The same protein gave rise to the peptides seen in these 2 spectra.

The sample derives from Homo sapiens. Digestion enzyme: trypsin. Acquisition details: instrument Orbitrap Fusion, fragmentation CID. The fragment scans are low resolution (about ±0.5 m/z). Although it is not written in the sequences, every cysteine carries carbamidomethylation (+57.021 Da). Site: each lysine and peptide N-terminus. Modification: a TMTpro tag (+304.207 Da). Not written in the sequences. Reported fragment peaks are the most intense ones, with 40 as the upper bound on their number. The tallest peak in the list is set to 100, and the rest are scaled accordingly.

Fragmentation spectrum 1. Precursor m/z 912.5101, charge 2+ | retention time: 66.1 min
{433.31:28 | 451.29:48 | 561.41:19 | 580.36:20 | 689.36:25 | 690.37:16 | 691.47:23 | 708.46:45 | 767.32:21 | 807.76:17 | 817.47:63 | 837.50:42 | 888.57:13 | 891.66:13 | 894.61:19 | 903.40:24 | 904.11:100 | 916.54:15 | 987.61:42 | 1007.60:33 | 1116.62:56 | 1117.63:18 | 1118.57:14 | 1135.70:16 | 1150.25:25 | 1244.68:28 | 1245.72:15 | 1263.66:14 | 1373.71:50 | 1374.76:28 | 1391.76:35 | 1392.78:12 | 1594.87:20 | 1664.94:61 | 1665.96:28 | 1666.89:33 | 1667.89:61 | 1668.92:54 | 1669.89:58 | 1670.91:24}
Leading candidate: QQQQVAEQEK, 99%
Explained peaks: 433.31 (b1), 451.29 (y1), 561.41 (b2), 580.36 (y2), 689.36 (b3), 691.47 (y3-17), 708.46 (y3), 817.47 (b4), 837.50 (y4), 888.57 (a5), 903.40 (prec-18^2), 916.54 (b5), 987.61 (b6), 1007.60 (y6), 1116.62 (b7), 1135.70 (y7), 1244.68 (b8), 1263.66 (y8), 1373.71 (b9), 1391.76 (y9), 1392.78 (y9 iso1)

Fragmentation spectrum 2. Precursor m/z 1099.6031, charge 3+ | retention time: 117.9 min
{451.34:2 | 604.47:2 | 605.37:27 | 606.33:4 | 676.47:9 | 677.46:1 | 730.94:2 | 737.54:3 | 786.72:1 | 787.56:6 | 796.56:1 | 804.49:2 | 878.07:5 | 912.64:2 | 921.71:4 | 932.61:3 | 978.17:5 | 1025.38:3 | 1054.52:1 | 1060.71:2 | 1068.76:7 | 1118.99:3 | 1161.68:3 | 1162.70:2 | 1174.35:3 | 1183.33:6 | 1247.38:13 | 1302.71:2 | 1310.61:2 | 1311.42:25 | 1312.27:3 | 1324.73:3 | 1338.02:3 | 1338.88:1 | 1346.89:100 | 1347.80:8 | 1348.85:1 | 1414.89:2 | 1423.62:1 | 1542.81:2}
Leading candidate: KPQTVAASSIYSMYTQQQAPGK, 99%
Explained peaks: 451.34 (y1), 605.37 (y3), 606.33 (y3 iso1), 676.47 (y4), 677.46 (y4 iso1), 737.54 (b1), 804.49 (y5), 878.07 (b11^2), 912.64 (b12-18^2), 921.71 (b12^2), 932.61 (y6), 978.17 (b13-18^2), 1068.76 (b14^2), 1118.99 (b15^2), 1161.68 (y8), 1174.35 (b16-18^2), 1183.33 (b16^2), 1247.38 (b17^2), 1311.42 (b18^2), 1324.73 (y9), 1346.89 (b19^2), 1542.81 (y11)

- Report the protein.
  Apoptosis-stimulating of p53 protein 2 (TP53BP2, Q13625).

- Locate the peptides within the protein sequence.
  QQQQVAEQEK (166-175), KPQTVAASSIYSMYTQQQAPGK (600-621).

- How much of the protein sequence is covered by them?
  32 of the 1128 residues, or 3%.